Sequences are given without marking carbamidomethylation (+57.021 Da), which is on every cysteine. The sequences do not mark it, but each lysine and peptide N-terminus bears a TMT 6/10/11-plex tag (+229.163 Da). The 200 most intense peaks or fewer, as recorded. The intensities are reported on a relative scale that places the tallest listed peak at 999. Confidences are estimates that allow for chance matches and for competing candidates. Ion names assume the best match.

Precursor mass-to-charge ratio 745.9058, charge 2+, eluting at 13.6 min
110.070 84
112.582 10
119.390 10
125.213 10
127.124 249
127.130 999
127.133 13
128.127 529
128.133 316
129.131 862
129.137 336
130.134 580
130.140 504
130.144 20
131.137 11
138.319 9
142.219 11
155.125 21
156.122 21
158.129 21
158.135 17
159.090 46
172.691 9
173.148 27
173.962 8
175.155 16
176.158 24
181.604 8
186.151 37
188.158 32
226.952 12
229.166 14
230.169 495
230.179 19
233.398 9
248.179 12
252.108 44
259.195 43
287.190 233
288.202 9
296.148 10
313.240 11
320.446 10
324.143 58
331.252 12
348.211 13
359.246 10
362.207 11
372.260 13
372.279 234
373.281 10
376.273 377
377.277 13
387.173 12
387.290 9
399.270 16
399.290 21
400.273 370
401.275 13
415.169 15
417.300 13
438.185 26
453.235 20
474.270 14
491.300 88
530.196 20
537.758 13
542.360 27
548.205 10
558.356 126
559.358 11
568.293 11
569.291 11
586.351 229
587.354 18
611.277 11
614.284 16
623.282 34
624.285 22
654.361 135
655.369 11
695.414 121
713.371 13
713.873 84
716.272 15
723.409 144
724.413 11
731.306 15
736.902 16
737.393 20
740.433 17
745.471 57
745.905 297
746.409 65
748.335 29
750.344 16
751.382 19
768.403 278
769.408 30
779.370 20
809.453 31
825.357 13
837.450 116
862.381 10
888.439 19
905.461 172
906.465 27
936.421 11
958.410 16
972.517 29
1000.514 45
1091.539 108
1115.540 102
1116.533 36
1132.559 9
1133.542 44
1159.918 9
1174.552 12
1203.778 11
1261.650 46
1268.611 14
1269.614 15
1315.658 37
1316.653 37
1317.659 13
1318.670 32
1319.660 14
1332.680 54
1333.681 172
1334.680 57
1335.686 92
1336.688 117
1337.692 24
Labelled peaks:
mz,ion
376.273,y1 +K
491.300,y2 +D
654.361,y3 +Y
768.403,y4 +N
905.461,y5 +H
453.235,y5^2
1091.539,y6 +W
287.190,b1 +G
400.273,b2 +I
586.351,b3 +W
723.409,b4 +H
362.207,b4^2
837.450,b5 +N
1000.514,b6 +Y
1115.540,b7 +D
359.246,y1-17
474.270,y2-17
751.382,y4-17
888.439,y5-17
537.758,y6-17^2
259.195,a1
372.279,a2
558.356,a3
695.414,a4
809.453,a5
972.517,a6
736.902,precursor-18^2
737.393,precursor-17^2
745.905,precursor^2
252.108,internal-HN
296.148,internal-WH-28
324.143,internal-WH
415.169,internal-HNY
438.185,internal-WHN
530.196,internal-HNYD
110.070,Imm-H
159.090,Imm-W
230.169,cleaved tag
127.124,reporter ion
127.130,reporter ion
127.133,reporter ion
128.127,reporter ion
128.133,reporter ion
129.131,reporter ion
129.137,reporter ion
130.134,reporter ion
130.140,reporter ion
130.144,reporter ion
131.137,reporter ion
373.281,a2+i
377.277,y1+i
401.275,b2+i
559.358,a3+i
587.354,b3+i
655.369,y3+i
724.413,b4+i
746.409,precursor^2+i
769.408,y4+i
906.465,y5+i
ID: GIWHNYDK (0.99)
Modified residues: only the fixed ones; Error: -7.6 ppm; Share of listed intensity explained: 83%; Cleavages seen: 7 of 7; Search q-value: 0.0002; Order not shown by the fragments: none

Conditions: They suggest casein labelled with tandem mass tags (TMT) and measured in four runs, possibly as a method or standard test. Enzyme used for proteolysis: trypsin. Fragmented by HCD.